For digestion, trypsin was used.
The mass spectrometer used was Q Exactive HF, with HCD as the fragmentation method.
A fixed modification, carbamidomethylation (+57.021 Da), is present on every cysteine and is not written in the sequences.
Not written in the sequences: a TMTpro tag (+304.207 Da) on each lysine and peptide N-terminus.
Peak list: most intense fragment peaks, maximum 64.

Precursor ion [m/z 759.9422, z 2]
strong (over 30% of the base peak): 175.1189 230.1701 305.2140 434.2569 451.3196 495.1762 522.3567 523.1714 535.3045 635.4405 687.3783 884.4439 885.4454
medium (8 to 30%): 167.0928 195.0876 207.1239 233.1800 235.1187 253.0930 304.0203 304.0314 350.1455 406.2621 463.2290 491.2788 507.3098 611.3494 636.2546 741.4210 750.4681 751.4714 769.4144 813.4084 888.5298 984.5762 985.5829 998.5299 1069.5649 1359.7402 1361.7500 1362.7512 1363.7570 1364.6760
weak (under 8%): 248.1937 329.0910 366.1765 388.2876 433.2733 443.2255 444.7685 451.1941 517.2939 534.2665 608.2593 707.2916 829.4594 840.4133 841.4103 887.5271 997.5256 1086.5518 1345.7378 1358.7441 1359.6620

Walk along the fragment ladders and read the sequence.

The neutral mass of the precursor (m/z 759.9422, 2+) is 1517.870 Da.

The y ions, taken from the C-terminus, build up from water plus a proton (19.018):
y1 451.3196: +432.3018 = K(+304.21)
y2 522.3567: +71.0371 = A
y3 635.4405: +113.0838 = L/I
y4 750.4681: +115.0276 = D
y5 887.5271: +137.0590 = H
y6 984.5762: +97.0491 = P
Final y -> MH+: 534.30 = a gap that may be E + T, or M + V, after taking off the terminal +304.21 (this step gives no order)

From a start of one proton (1.007), the b ions read from the N-terminal end:
b1 434.2569: +433.2496 = E with the terminal +304.21
b2 535.3045: +101.0476 = T
b4 769.4144: +234.1099 = a gap that may be A + Y, or F + S, or H + P (this step gives no order)
b5 884.4439: +115.0295 = D
b6 997.5256: +113.0817 = L/I
End of the b ladder to MH+ - H2O: 503.34 = a gap that may be A + K(+304.21) (this step gives no order)

The matching peptide is ETPHDIAK; 1517.870 Da is its calculated mass. Caveat: nothing in these steps tells L from I.

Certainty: 0.99
Annotation:
451.32	y1
522.36	y2
635.44	y3
750.47	y4
887.53	y5
984.58	y6
434.26	b1
535.30	b2
769.41	b4
884.44	b5
997.53	b6
517.29	b2-H2O
406.26	a1
507.31	a2
741.42	a4
350.15	internal PHD
366.18	internal HDI
451.19	internal TPHD
463.23	internal PHDI
534.27	internal PHDIA
305.21	cleaved tag
885.45	b5 M+1